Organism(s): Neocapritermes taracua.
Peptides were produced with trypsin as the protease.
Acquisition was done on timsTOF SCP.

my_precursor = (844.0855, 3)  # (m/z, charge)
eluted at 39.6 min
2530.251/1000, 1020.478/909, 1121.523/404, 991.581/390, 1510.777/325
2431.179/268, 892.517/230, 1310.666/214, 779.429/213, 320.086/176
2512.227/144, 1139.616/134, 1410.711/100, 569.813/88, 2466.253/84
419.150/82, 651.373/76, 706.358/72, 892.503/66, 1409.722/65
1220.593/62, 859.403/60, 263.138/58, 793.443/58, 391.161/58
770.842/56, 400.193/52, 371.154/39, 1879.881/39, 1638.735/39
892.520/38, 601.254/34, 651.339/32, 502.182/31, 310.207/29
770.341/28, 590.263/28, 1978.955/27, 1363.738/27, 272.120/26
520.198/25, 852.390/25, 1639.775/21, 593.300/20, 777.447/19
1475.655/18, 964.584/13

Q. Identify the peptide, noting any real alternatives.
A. VPLGANVQIVM[+15.9949]GDVTPASDLHHPF (99%)

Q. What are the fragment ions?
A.
2530.251,precursor
1020.478,y9
1121.523,y10
991.581,b10
1510.777,b15
2431.179,y23
1310.666,b13
779.429,b8
320.086,int(M[+15.9949]GD)
651.373,b7
1409.722,b14
1220.593,y11
263.138,y2
400.193,y3
371.154,int(PASD)
1879.881,y17
1638.735,y15
892.520,b9
310.207,b3
770.341,y14 2+
1978.955,y18
272.120,int(GDV)
852.390,y7

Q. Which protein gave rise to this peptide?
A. Laccase BP76 (A0A0S3AND7), residues 522 to 545.